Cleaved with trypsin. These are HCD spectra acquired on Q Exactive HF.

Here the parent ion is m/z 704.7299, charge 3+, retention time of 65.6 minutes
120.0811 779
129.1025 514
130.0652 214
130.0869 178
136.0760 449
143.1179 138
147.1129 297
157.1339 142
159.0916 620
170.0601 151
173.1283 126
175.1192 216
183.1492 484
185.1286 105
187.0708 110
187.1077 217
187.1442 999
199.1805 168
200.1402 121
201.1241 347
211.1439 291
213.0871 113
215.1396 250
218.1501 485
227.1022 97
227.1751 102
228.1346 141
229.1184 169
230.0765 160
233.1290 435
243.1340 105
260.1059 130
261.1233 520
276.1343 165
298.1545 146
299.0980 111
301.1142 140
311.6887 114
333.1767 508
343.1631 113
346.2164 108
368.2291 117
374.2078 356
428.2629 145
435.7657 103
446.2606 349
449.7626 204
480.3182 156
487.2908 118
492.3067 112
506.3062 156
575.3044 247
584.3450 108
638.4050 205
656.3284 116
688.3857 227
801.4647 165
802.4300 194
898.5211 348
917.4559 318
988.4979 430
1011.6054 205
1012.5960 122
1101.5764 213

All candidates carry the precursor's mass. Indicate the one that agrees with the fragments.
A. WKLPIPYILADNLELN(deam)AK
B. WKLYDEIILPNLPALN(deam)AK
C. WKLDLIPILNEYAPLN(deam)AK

Candidate A.

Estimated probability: 0.99
Annotated peaks: immonium W at 159.09 | internal-PY at 261.12 | y1-18 at 129.10 | y3 at 333.18 | y2 at 218.15 | internal-LP-28 at 183.15 | immonium Y at 136.08 | internal-PY-28 at 233.13 | y9 at 988.50 | internal-IPY at 374.21 | y4 at 446.26 | b7 at 898.52 | y2-17 at 201.12 | y8 at 917.46 | y1 at 147.11 | internal-LP at 211.14 | internal-LE-28 at 215.14 | y5 at 575.30 | y6 at 688.39 | y10 at 1101.58 | b5 at 638.41 | b8 at 1011.61 | b7^2 at 449.76 | y7 at 802.43 | y1-17 at 130.09 | internal-LN(deam) at 229.12 | internal-IL-28 at 199.18 | internal-DN at 230.08 | b8^2 at 506.31 | b2-17 at 298.15 | b3 at 428.26 | internal-LA-28 at 157.13 | internal-NL at 228.13 | internal-ADN at 301.11 | y2-18 at 200.14 | internal-IPYI at 487.29 | b6^2 at 368.23 | internal-DNL at 343.16 | internal-AD at 187.07 | internal-PIPYI at 584.35 | internal-LE at 243.13 | internal-LA at 185.13 | internal-IL at 227.18